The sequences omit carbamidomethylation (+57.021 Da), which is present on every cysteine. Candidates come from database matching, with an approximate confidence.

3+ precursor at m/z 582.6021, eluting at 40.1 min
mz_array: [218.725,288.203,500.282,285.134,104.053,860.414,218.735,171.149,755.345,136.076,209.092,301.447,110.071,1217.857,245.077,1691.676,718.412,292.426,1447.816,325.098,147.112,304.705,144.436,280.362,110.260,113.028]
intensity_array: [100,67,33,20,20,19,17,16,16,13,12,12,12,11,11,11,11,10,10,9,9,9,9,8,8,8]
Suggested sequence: FHLDQNMGSSEPDLR
Confidence: high, 90%
Chemical formula: C73H112N22O26S
Precursor error: +0.3 ppm
Intensity explained: 39%
Backbone bonds with an ion: 5 of 14
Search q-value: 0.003
Protein: Protein WWC2 (Wwc2, Q6NXJ0)
Protein positions: 253-267
Fragment annotation: 288.203: y2, 500.282: y4, 285.134: b2, 104.053: imm. M, 860.414: y8, 755.345: b6, 110.071: imm. H

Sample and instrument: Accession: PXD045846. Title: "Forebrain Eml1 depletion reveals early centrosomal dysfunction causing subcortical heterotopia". The sample was taken from Mus musculus. Neuro2A cells transfected with BioID constructs, biotin (0.05 mM) overnight, lysis, streptavidin bead enrichment, on-bead reduction, alkylation and trypsin digestion, C18 StageTip cleanup, LC-MS/MS on Q Exactive. Sample conditions: strain: Neuro2A; material: cells; genotype: BioID-EML1 wild type; treatment: biotin; dose: 0.05 mM; extract: streptavidin pull-down of biotinylated proteins. Proteolysis was carried out with trypsin. Fragmentation: HCD; instrument: Q Exactive.